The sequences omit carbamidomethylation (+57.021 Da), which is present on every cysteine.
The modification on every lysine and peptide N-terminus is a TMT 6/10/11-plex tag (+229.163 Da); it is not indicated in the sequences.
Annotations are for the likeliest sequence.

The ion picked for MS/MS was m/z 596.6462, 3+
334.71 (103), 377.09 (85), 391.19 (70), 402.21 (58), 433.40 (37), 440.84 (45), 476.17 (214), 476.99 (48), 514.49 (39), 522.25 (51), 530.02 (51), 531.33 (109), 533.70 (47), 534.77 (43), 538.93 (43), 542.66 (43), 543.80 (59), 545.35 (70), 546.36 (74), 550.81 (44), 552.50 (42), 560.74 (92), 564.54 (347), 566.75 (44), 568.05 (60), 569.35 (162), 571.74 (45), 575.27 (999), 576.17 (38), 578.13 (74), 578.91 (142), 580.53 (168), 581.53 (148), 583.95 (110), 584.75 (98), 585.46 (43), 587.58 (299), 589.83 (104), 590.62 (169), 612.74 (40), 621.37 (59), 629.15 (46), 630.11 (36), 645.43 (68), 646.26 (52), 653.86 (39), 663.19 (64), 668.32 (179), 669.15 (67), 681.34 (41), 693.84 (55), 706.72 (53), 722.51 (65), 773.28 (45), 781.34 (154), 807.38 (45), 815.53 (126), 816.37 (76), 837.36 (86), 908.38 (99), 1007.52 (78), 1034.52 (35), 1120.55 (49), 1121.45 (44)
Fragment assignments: 334.71 y5(2+), 377.09 b1, 391.19 y6(2+), 402.21 y3, 440.84 y7(2+), 476.17 y8(2+), 531.33 y4, 533.70 y9(2+), 560.74 b8(2+), 575.27 y10-18(2+), 590.62 precursor-18(3+), 621.37 b3, 668.32 y5, 669.15 y5 M+1, 693.84 b10(2+), 781.34 y6, 807.38 b12(2+), 837.36 b5, 908.38 b6, 1007.52 b7, 1120.55 b8
Best candidate: M[Oxidation]PFTN[Deamidated]AVIHEVQR (0.98)
Share of listed intensity explained: 46%
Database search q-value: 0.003

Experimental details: Sample species: Rattus norvegicus. Sample details: strain: Han Wistar (RjHan:WI); time: 12 weeks on diet; diet: CDAA and CSAA animals mixed in one TMT plex. Protease for the digest: trypsin. How were the spectra acquired? On Orbitrap Fusion Lumos, using CID. Fragments were measured at unit resolution, so match them within 0.5 m/z.